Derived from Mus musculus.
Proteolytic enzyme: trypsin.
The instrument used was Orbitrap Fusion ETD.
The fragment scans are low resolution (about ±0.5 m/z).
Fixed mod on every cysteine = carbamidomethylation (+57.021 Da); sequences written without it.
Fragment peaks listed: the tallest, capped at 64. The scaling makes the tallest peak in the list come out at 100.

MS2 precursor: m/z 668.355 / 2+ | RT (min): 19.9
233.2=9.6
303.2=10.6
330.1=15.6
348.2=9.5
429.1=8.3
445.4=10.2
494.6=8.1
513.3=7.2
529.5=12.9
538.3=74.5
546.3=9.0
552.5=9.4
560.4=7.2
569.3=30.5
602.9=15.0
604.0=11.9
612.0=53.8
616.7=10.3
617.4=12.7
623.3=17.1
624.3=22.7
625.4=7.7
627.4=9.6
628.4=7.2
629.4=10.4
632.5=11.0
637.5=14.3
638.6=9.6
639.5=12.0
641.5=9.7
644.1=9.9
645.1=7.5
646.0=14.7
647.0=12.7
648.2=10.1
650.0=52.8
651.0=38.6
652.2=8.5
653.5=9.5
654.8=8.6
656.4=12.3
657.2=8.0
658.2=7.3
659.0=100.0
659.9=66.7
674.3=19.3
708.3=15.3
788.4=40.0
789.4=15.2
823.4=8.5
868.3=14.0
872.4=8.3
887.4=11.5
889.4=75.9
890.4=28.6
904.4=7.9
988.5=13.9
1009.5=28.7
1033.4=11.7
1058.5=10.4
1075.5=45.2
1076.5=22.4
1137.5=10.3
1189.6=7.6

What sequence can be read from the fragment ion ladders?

Charge 2+ and m/z 668.355 put the neutral mass of the precursor at 1334.695 Da.

y series | from C-terminus | start H2O + H+ (19.018):
y2 303.2: +284.2 = possibly F + H, or H + M(+15.99), or K/Q + R (order not shown)
y4 560.4: +257.2 = possibly A + W, or C(+57.02) + P, or E + K/Q, or R + T (order not shown)
y5 617.4: +57.0 = G
y6 674.3: +56.9 = G
y7 788.4: +114.1 = N
y8 889.4: +101.0 = T
y9 988.5: +99.1 = V
y10 1075.5: +87.0 = S
Subtract the last y ion from the whole peptide (MH+): 260.2 = possibly E + M, or F + L/I, or L/I + M(+15.99), or P + Y (order not shown)

b ladder, read from the N-terminal end, beginning with a proton (1.007):
b? 348.2: +347.2 = a gap, not read here
b? 904.4: +556.2 = a gap, not read here
b? 1033.4: +129.0 = E
b? 1189.6: +156.2 = R
Gap from the last b ion to MH+ - H2O: 128.1 = K/Q

Between the cleavages of b 904.4 and y 560.4, by the precursor mass: 128.1 = K/Q

Combined: <260.2>SVTNGG(K/Q)ER(K/Q). These steps give only the mass of each gap.

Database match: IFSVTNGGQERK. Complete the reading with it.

IF accounts for the 260.2 gap (calc. 260.152).
Whole peptide: calculated 1334.694 Da, measured 1334.695.

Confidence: 0.99
Fragment ions: 303.2 = y(2) | 560.4 = y(4) | 617.4 = y(5) | 674.3 = y(6) | 788.4 = y(7) | 889.4 = y(8) | 445.4 = y(8)²⁺ | 988.5 = y(9) | 1075.5 = y(10) | 538.3 = y(10)²⁺ | 612.0 = y(11)²⁺ | 348.2 = b(3) | 904.4 = b(9) | 1033.4 = b(10) | 1189.6 = b(11) | 656.4 = y(6)-H2O | 872.4 = y(8)-NH3 | 1058.5 = y(10)-NH3 | 330.1 = b(3)-H2O | 887.4 = b(9)-NH3 | 233.2 = a(2) | 659.0 = precursor-H2O²⁺ | 789.4 = y(7)+i | 890.4 = y(8)+i | 1076.5 = y(10)+i